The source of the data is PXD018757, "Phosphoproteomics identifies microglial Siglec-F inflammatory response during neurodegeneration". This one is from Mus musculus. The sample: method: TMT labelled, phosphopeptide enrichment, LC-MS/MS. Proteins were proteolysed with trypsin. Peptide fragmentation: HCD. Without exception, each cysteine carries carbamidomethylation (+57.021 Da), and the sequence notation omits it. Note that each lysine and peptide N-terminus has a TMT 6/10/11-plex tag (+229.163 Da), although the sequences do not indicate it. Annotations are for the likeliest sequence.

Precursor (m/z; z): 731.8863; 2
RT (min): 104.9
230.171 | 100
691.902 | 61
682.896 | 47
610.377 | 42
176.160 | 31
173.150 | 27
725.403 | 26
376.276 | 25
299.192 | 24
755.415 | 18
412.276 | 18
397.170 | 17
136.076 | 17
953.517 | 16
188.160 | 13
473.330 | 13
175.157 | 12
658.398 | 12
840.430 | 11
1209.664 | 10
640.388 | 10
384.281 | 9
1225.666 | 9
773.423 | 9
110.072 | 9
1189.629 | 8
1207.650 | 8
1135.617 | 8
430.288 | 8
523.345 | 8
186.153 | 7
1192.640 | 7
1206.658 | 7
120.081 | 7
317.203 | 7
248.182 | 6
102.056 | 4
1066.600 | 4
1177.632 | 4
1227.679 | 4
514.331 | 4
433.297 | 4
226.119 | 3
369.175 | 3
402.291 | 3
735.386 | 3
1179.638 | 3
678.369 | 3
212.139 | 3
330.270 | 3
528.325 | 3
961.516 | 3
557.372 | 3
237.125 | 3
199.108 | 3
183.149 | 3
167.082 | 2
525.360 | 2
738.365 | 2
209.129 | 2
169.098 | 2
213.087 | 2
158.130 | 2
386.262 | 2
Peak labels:
376.28 y1 +K
523.35 y2 +F
610.38 y3 +S
725.40 y4 +D
840.43 y5 +D
953.52 y6 +L
1066.60 y7 +I
397.17 b1 +S(+79.97)
738.37 b4 +ILD
412.28 b2-H3PO4
525.36 b3-H3PO4
640.39 b4-H3PO4
755.42 b5-H3PO4
369.18 a1
682.90 precursor-H3PO4^2
120.08 imm(F)
230.17 cleaved tag
First choice: S(+79.97)ILDDSFK - 99%
Molecular formula: C57[13C]8H106N11[15N]2O22P
Calculated monoisotopic mass: 1461.7522 Da
Mass error: +4.0 ppm
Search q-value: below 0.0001
Protein: Hephaestin (Heph, Q9Z0Z4)
Residues: 1144-1151
Taxon: Mus musculus
Measured neutral mass: 1461.758 Da
Order taken from the database: none